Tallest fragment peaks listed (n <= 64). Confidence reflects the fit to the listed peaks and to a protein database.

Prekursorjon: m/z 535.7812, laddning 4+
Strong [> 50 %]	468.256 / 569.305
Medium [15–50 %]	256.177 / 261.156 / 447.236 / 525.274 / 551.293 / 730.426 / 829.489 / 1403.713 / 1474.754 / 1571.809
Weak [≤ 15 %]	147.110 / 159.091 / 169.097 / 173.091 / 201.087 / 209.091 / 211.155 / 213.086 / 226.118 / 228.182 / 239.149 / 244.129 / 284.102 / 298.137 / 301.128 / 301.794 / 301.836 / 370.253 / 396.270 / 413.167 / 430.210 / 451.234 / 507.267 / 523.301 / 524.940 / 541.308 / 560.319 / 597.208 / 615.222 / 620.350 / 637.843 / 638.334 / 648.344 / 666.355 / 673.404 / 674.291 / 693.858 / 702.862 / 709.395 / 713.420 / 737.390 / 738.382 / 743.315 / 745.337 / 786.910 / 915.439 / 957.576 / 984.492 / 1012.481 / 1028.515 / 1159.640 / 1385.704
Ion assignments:
159.091 W immonium
169.097 int(PA)
173.091 int(AE-CO)
201.087 int(AE)
213.086 int(PD)
226.118 b4-NH3²⁺
228.182 a2
239.149 b2-NH3
244.129 y2-NH3
256.177 b2
261.156 y2
298.137 int(PAE)
301.128 int(WN)
413.167 int(PAED)
430.210 y3-NH3
447.236 y3
451.234 b4-NH3
468.256 b4
541.308 a5
551.293 b5-H2O
560.319 y4
569.305 b5
615.222 int(PAEDSD)
637.843 y11²⁺
648.344 b6-H2O
666.355 b6
673.404 y5
709.395 a7
730.426 y6
737.390 b7
829.489 y7
1159.640 y10
1385.704 y12-H2O
1403.713 y12
1474.754 y13
1571.809 y14
Ranking:
- RVPDTPAEDSDKVGLIWNK - high
Mods: none; Molecular formula: C94H150N26O31; Monoisotopic mass: 2139.0960 Da; Error: -0.2 ppm; Explained intensity: 82%; Bond coverage: 13 of 18; Species: Sordaria macrospora; Observed mass: 2139.096 Da

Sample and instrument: The sample analysed here came from Sordaria macrospora. Sample details: strain: R19027 (wild type); genotype: wild type; genome: PRJNA391581; material: mycelium; time: 7 days; medium: BMM liquid medium; method: trypsin digestion, pH 8. The protease used was trypsin.